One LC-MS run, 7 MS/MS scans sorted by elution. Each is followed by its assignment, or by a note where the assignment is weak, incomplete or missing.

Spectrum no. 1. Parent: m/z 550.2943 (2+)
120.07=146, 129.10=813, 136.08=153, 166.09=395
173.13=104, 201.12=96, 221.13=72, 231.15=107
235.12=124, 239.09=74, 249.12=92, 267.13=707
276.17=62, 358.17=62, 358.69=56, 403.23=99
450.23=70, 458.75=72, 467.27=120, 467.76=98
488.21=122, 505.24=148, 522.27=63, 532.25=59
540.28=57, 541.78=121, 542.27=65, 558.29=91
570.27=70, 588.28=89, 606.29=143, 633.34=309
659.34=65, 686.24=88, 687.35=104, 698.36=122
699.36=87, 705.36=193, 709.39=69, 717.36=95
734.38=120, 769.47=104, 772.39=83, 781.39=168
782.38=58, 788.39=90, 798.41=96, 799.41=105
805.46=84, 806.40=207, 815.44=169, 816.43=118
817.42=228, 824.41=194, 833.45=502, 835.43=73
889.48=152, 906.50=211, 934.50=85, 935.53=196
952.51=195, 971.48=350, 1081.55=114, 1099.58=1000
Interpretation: KFDNKTVTF (0.99)
Formula: C51H78N12O15 | Calculated monoisotopic mass: 1098.5710 Da | Precursor error: +2.8 ppm | Intensity explained: 52% | Protein: Inositol 1,4,5-trisphosphate-gated calcium channel ITPR1 (ITPR1, Q14643) | Organism: Homo sapiens
Identified fragments: y1 at 166.09 | y2-H2O at 249.12 | y2 at 267.13 | b2 at 276.17 | internal DNK at 358.17 | b6-H2O 2+ at 358.69 | b8-H2O 2+ at 458.75 | b4-NH3 at 488.21 | b4 at 505.24 | precursor-NH3 2+ at 541.78 | b5 at 633.34 | y6 at 709.39 | b6-NH3 at 717.36 | b6 at 734.38 | a7 at 805.46 | y7-H2O at 806.40 | b7-H2O at 815.44 | b7-NH3 at 816.43 | y7 at 824.41 | b7 at 833.45 | a8 at 906.50 | b8 at 934.50 | y8 at 971.48 | precursor at 1099.58

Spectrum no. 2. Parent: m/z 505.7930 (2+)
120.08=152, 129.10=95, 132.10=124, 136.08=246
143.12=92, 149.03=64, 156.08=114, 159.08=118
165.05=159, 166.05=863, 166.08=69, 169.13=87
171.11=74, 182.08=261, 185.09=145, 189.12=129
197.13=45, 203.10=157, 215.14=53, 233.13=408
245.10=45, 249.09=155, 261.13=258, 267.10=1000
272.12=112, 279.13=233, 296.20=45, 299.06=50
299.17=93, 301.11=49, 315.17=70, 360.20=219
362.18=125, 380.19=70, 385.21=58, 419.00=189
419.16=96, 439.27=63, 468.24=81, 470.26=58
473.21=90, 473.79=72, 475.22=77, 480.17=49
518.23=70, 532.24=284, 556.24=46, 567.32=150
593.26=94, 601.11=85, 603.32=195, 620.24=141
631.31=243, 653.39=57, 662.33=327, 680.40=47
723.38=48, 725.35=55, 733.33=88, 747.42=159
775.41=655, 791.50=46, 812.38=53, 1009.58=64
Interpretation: M[Oxidation]PLTIVLAH (0.65)
Identified fragments: y1 at 156.08 | b2 at 245.10 | y4 at 439.27 | precursor-CH4SO 2+ at 473.79 | y6 at 653.39 | b8-CH4SO at 791.50

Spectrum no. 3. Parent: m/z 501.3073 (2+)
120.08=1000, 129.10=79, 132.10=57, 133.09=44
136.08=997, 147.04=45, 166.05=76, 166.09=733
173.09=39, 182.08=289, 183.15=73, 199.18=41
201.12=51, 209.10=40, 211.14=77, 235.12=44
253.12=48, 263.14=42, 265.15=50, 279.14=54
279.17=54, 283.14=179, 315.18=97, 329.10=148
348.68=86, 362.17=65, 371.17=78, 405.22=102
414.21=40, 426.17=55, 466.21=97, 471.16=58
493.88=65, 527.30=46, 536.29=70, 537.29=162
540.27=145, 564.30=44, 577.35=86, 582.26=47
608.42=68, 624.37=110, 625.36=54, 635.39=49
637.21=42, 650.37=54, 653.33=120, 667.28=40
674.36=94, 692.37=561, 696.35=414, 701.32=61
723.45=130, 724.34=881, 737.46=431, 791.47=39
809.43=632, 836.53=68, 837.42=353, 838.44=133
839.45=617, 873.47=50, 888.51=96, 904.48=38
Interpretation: IPKVAVEVF (0.99)
Formula: C49H80N10O12 | Calculated monoisotopic mass: 1000.5957 Da | Precursor error: +4.3 ppm | Intensity explained: 16% | Protein: E3 ubiquitin-protein ligase MYCBP2 (MYCBP2, O75592) | Organism: Homo sapiens
Identified fragments: y1 at 166.09 | a2 at 183.15 | b2 at 211.14 | y2 at 265.15 | y5 at 564.30 | b6 at 608.42 | b7 at 737.46 | y7 at 791.47 | b8 at 836.53 | y8 at 888.51
Likely co-fragmented peptide: YFDRAALF (2+), giving y2 at 279.17 | b3 at 426.17 | y5 at 577.35 | b4 at 582.26 | y6 at 692.37 | b6 at 724.34 | b7 at 837.42 | y7 at 839.45

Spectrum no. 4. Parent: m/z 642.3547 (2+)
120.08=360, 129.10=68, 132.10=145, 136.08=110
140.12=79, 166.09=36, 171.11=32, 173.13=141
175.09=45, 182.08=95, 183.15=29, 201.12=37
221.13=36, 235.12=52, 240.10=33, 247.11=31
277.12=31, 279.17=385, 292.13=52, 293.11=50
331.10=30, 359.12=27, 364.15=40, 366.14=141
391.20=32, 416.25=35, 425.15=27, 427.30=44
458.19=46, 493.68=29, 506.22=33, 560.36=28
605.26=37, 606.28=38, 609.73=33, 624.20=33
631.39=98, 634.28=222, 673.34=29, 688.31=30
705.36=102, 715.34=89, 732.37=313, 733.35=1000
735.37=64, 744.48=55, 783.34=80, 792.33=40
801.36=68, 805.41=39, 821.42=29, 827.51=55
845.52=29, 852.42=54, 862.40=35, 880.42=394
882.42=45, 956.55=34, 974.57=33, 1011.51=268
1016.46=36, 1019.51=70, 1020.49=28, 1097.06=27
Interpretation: LPHLVALTEQY (0.90)
Formula: C60H94N14O17 | Calculated monoisotopic mass: 1282.6921 Da | Precursor error: +2.1 ppm | Intensity explained: 11% | Protein: Rho-related BTB domain-containing protein 2 (RHOBTB2, Q9BYZ6) | Organism: Homo sapiens
Identified fragments: Imm-Y at 136.08 | y1 at 182.08 | a2 at 183.15 | y2-H2O at 292.13 | y2-NH3 at 293.11 | b5 at 560.36 | b6 at 631.39 | b7 at 744.48 | y7-H2O at 805.41 | b8-H2O at 827.51 | b8 at 845.52 | b9 at 974.57

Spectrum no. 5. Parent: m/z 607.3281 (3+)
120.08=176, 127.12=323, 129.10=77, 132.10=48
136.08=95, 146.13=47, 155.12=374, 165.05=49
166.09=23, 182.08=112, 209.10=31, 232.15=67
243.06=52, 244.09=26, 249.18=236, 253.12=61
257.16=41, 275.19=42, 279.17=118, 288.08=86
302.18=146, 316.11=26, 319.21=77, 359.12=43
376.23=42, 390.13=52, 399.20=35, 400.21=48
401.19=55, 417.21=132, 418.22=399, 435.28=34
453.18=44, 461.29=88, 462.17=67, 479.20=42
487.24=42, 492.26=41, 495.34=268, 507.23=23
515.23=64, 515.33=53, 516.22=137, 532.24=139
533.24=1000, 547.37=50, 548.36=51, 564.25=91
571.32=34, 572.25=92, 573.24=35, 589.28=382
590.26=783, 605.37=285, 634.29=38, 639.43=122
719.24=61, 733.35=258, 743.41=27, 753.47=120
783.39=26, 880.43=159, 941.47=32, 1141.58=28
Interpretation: HALIIYDDLSKQAVAY (0.90)
Formula: C84H130N20O25 | Calculated monoisotopic mass: 1818.9516 Da | Precursor error: +6.0 ppm | Intensity explained: 5% | Protein: ATP synthase F(1) complex subunit alpha, mitochondrial (ATP5F1A, P25705) | Organism: Homo sapiens
Identified fragments: Imm-Y at 136.08 | y1 at 182.08 | b2 at 209.10 | y2 at 253.12 | b5 at 548.36 | b8 at 941.47 | b10 at 1141.58

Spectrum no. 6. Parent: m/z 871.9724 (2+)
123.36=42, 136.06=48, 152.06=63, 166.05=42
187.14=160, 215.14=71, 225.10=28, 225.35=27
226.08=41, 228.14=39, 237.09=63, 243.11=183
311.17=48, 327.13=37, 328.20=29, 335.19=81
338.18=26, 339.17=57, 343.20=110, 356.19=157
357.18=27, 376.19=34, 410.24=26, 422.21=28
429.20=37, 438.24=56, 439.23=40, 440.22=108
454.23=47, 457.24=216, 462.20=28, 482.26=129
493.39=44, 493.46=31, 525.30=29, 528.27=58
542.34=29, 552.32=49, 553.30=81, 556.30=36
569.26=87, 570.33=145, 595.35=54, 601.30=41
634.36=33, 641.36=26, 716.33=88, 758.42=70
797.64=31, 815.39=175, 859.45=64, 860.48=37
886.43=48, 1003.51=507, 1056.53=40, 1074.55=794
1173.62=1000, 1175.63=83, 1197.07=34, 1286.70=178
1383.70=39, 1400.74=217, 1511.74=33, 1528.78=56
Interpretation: TIQNIVAGSTYLFSTK (0.99)
Formula: C79H127N19O25 | Calculated monoisotopic mass: 1741.9251 Da | Precursor error: +3.0 ppm | Intensity explained: 71% | Protein: Leucyl-cystinyl aminopeptidase (LNPEP, Q9UIQ6) | Organism: Homo sapiens
Identified fragments: a2 at 187.14 | b2 at 215.14 | internal NI at 228.14 | internal QN at 243.11 | y3 at 335.19 | b3 at 343.20 | internal IQN at 356.19 | b4-H2O at 439.23 | b4-NH3 at 440.22 | b4 at 457.24 | y4 at 482.26 | b5-H2O at 552.32 | b5-NH3 at 553.30 | b5 at 570.33 | y5 at 595.35 | y6 at 758.42 | y7 at 859.45 | y9 at 1003.51 | y10-H2O at 1056.53 | y10 at 1074.55 | y11 at 1173.62 | y12 at 1286.70 | y13 at 1400.74

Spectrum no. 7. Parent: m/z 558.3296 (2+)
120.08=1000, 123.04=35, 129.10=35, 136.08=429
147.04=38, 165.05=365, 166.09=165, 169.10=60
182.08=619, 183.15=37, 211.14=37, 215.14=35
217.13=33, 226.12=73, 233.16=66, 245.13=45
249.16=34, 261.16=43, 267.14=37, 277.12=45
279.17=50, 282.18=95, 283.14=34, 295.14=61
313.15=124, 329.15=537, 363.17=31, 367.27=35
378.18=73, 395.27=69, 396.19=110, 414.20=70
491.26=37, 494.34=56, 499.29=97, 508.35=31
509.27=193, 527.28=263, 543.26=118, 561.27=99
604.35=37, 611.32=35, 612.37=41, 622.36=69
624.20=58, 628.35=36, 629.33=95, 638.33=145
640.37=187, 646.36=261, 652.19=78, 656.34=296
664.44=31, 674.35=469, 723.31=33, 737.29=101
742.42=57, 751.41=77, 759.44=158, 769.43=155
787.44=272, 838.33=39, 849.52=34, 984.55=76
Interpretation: LPALLVGANTF (0.90)
Formula: C53H86N12O14 | Calculated monoisotopic mass: 1114.6386 Da | Precursor error: +5.4 ppm | Intensity explained: 8% | Protein: GPI ethanolamine phosphate transferase 3, catalytic subunit (PIGO, Q8TEQ8) | Organism: Homo sapiens
Identified fragments: y1 at 166.09 | a2 at 183.15 | b2 at 211.14 | y2 at 267.14 | b3 at 282.18 | y3-H2O at 363.17 | a4 at 367.27 | b4 at 395.27 | b5 at 508.35 | b7 at 664.44 | b9 at 849.52 | y10-H2O at 984.55

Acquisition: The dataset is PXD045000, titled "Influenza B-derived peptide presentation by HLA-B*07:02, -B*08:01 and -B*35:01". The material is from Homo sapiens. Experimental condition: strain: C1R.B*35:01; material: B-lymphoblastoid cells; genotype: transfected with HLA-B*35:01; treatment: uninfected; extract: HLA class I peptides immunopurified with W6/32 antibody; fraction: pool 6. There was no protease digestion in this experiment. The spectra were recorded on Q Exactive.